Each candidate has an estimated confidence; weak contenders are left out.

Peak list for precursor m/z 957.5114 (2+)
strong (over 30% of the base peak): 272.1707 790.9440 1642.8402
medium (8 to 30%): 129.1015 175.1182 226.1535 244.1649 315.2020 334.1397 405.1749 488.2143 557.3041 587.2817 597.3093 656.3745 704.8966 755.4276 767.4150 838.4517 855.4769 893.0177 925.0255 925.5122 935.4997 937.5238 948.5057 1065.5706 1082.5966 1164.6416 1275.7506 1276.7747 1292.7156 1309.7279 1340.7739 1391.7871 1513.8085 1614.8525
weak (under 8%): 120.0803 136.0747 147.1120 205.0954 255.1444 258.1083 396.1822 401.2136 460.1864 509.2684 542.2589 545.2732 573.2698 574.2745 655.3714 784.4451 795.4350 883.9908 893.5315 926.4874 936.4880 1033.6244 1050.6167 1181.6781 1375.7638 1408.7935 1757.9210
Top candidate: FGEATVQVQVAGLGREPR
Estimated confidence: confident
Modified residues: none
Elemental formula: C83H136N26O26
Mass error: -1.9 ppm
Explained intensity: 66%
Backbone bonds with an ion: 13 of 17
Order taken from the database: Q9-V10, G12-R15
Fragment assignments:
175.1182  y_1
272.1707  y_2
401.2136  y_3
784.4451  y_7
855.4769  y_8
1082.5966  y_10
1181.6781  y_11
1309.7279  y_12
655.3714  y_12²⁺
1408.7935  y_13
704.8966  y_13²⁺
755.4276  y_14²⁺
790.9440  y_15²⁺
883.9908  y_17²⁺
205.0954  b_2
334.1397  b_3
405.1749  b_4
1513.8085  b_15
1642.8402  b_16
255.1444  y_2-NH3
597.3093  y_5-NH3
767.4150  y_7-NH3
838.4517  y_8-NH3
937.5238  y_9-NH3
1065.5706  y_10-NH3
1164.6416  y_11-NH3
1292.7156  y_12-NH3
1391.7871  y_13-NH3
488.2143  b_5-H2O
587.2817  b_6-H2O
1614.8525  a_16
948.5057  prec-H2O²⁺
258.1083  GEA internal
120.0803  immonium F

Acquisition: Sample details: run type: standard. The peptide ions were fragmented by HCD. No biological sample was used; the peptides were synthesised.